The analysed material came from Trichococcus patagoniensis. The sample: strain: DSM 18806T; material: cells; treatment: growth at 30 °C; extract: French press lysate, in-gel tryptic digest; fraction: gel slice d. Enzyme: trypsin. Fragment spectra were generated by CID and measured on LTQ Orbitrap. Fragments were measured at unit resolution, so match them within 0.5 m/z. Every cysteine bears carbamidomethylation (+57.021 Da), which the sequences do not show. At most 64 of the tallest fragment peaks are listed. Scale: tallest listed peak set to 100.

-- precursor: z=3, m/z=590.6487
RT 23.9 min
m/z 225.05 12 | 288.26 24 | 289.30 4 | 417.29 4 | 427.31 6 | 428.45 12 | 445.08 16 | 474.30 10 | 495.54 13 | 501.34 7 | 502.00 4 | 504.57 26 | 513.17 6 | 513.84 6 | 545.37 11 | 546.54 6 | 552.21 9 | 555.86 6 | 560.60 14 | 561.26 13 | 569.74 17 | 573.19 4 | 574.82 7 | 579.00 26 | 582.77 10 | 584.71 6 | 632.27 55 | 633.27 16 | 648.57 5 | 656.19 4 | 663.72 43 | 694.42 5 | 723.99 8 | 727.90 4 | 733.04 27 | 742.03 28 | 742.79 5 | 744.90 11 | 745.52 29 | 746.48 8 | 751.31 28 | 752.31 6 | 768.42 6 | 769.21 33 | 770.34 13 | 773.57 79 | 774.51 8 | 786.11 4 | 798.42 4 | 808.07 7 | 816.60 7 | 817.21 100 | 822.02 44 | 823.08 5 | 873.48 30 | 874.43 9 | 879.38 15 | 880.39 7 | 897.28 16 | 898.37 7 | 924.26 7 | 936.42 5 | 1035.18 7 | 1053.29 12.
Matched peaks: b2 = 225.05, y2 = 288.26, y3 = 417.29, b4 = 445.08, y4 = 474.30, y9²⁺ = 501.34, b10²⁺ = 513.17, y5 = 545.37, b11-NH3²⁺ or b11-H2O²⁺ = 561.26, b11²⁺ = 569.74, precursor-H2O³⁺ = 584.71, y6 = 632.27, y6+i = 633.27, b7 = 656.19, y13²⁺ = 663.72, b15-H2O²⁺ = 733.04, b15²⁺ = 742.03, y14²⁺ = 744.90, b8-H2O = 751.31, b8-H2O+i = 752.31, b8 = 769.21, b8+i = 770.34, y15²⁺ = 773.57, b16²⁺ = 798.42, y16²⁺ = 817.21, y8 = 873.48, y8+i = 874.43, b9-H2O = 879.38, b9 = 897.28, b9+i = 898.37
Suggested sequence: HSGYPGGLKQISAGELR 0.99
Mods: none | Molecular formula: C77H124N24O24 | Precursor error: +1.3 ppm | Explained intensity: 66% | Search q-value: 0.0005 | Protein: Large ribosomal subunit protein uL13 (rplM, A0A2T5IHD5) | Organism: Trichococcus patagoniensis | Neutral mass: 1768.924 Da